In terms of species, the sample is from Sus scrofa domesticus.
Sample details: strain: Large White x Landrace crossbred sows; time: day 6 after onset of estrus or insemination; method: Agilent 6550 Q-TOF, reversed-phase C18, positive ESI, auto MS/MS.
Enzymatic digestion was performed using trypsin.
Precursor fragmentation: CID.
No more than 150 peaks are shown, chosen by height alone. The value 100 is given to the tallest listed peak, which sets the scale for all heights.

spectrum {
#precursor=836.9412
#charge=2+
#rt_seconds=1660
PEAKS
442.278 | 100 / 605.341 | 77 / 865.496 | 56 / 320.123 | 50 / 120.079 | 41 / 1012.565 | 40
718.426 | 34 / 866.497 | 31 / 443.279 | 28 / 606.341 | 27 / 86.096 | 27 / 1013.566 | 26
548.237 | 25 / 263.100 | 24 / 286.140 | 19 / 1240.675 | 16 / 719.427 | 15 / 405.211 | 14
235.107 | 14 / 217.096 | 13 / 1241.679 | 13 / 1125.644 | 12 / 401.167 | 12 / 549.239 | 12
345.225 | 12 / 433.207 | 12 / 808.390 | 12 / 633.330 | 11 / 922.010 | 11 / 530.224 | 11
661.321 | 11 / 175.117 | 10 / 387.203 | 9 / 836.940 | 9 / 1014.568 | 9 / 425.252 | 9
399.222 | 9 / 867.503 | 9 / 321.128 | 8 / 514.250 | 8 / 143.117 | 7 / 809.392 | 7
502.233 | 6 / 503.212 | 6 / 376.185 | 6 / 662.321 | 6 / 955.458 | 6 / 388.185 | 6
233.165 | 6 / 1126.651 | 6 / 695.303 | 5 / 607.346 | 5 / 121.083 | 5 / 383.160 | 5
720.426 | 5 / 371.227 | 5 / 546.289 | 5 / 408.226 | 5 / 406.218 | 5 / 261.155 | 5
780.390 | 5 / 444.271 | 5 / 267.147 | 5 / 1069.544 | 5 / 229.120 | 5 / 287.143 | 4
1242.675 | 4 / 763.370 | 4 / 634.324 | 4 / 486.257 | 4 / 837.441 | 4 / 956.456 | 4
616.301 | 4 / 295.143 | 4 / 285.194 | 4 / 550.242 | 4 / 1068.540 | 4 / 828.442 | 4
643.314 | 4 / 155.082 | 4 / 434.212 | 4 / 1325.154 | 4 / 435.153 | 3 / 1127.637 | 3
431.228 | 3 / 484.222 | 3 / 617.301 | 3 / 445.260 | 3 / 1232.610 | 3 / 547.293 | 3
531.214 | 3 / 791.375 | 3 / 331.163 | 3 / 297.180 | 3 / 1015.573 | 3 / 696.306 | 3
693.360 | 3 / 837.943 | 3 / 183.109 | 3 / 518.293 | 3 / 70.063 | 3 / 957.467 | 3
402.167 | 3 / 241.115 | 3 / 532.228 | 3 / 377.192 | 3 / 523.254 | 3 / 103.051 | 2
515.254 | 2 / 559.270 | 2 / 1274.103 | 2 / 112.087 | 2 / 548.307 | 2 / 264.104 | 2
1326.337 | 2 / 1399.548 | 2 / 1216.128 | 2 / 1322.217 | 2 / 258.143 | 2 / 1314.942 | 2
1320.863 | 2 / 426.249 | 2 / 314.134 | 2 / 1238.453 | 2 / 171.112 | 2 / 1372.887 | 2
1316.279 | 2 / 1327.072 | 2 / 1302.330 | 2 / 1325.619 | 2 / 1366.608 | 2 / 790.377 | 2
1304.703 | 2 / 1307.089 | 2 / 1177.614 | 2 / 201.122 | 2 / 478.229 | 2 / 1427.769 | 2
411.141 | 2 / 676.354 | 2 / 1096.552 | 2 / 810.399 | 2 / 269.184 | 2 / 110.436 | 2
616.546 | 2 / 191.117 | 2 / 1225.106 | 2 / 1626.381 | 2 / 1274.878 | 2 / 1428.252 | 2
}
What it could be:
#1 FDGLDLFFLYPGLR: 99%
Mods: none
Theoretical neutral mass: 1671.8661 Da
Mass error: +1.1 ppm
Matched intensity: 80%
Observed mass: 1671.868 Da
Assigned peaks: Imm-P 70.06; Imm-L/I 86.10; Imm-R-NH3 112.09; Imm-F 120.08; Imm-F isotope 121.08; internal GL-CO 143.12; internal PG 155.08; internal GL 171.11; y1 175.12; internal LD-CO 201.12; internal LD 229.12; a2 235.11; b2 263.10; b2 isotope 264.10; internal FF-CO 267.15; internal DGL 286.14; internal DGL isotope 287.14; internal FF 295.14; b3 320.12; b3 isotope 321.13; y3 345.23; internal DLF 376.19; internal DLF isotope 377.19; internal GLDL 399.22; internal DGLD 401.17; internal DGLD isotope 402.17; a4 405.21; a4 isotope 406.22; internal LFF 408.23; y4-NH3 425.25; internal LYPG 431.23; b4 433.21; b4 isotope 434.21; y4 442.28; y4 isotope 443.28; internal DLFF 523.25; b5-H2O 530.22; b5 548.24; b5 isotope 549.24; b5 2nd isotope 550.24; y5 605.34; y5 isotope 606.34; y5 2nd isotope 607.35; a6 633.33; b6-H2O 643.31; b6 661.32; b6 isotope 662.32; y6 718.43; y6 isotope 719.43; y6 2nd isotope 720.43; a7 780.39; b7-H2O 790.38; b7 808.39; b7 isotope 809.39; b7 2nd isotope 810.40; precursor++ 836.94; precursor++ isotope 837.44; precursor++ 2nd isotope 837.94; y7 865.50; y7 isotope 866.50; y7 2nd isotope 867.50; b8 955.46; b8 isotope 956.46; b8 2nd isotope 957.47; y8 1012.57; y8 isotope 1013.57; y8 2nd isotope 1014.57; y8 3rd isotope 1015.57; b9 1068.54; b9 isotope 1069.54; y9 1125.64; y9 isotope 1126.65; y10 1240.68; y10 isotope 1241.68; y10 2nd isotope 1242.68